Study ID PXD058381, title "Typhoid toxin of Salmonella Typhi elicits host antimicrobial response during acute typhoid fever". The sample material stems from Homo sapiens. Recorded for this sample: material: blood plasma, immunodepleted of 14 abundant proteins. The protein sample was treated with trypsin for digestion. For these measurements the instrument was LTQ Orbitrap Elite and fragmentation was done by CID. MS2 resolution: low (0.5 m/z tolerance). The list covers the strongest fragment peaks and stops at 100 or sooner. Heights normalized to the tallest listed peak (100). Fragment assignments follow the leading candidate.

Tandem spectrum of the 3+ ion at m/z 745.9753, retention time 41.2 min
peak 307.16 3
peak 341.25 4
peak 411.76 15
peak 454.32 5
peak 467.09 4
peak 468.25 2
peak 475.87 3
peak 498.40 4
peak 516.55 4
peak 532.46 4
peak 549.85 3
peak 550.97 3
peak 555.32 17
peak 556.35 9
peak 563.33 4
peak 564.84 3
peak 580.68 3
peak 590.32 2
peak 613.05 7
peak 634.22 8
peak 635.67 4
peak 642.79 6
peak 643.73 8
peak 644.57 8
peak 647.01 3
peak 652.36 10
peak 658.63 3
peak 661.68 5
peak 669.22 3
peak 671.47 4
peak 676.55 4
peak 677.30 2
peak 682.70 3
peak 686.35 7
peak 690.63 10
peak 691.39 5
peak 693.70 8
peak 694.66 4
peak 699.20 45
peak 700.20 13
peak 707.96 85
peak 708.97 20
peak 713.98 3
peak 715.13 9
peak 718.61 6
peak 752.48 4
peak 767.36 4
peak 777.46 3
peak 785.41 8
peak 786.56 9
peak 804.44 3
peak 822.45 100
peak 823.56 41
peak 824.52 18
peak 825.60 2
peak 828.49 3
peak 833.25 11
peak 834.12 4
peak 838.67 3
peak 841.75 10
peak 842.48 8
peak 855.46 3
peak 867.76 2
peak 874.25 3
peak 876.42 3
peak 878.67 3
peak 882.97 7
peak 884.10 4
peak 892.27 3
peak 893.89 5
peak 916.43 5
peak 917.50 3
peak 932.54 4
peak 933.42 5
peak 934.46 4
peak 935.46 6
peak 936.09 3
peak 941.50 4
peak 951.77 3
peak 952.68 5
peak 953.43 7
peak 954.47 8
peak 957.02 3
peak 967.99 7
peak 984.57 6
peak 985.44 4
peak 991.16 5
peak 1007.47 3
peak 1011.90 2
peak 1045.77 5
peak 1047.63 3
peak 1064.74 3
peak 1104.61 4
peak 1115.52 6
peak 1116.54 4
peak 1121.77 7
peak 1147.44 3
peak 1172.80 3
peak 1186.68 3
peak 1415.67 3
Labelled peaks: 307.16 -> y2; 411.76 -> y7 2+; 454.32 -> y3; 555.32 -> y4; 642.79 -> y11 2+; 699.20 -> b12-H2O 2+ or b12-NH3 2+; 707.96 -> b12 2+; 822.45 -> y7; 823.56 -> y7 isotope; 841.75 -> b15 2+; 1115.52 -> b9; 1116.54 -> b9 isotope
Best candidate: MHSMNGFM(ox)YGNQPGLTM(ox)C(cam)K (confidence 0.50) / MHSM(ox)NGFMYGNQPGLTM(ox)C(cam)K (confidence 0.40) / M(ox)HSMNGFMYGNQPGLTM(ox)C(cam)K (confidence 0.05)
The fragments leave the site open.
Protein match: Ceruloplasmin (CP, P00450)
Taxon: Homo sapiens
Observed mass: 2234.904 Da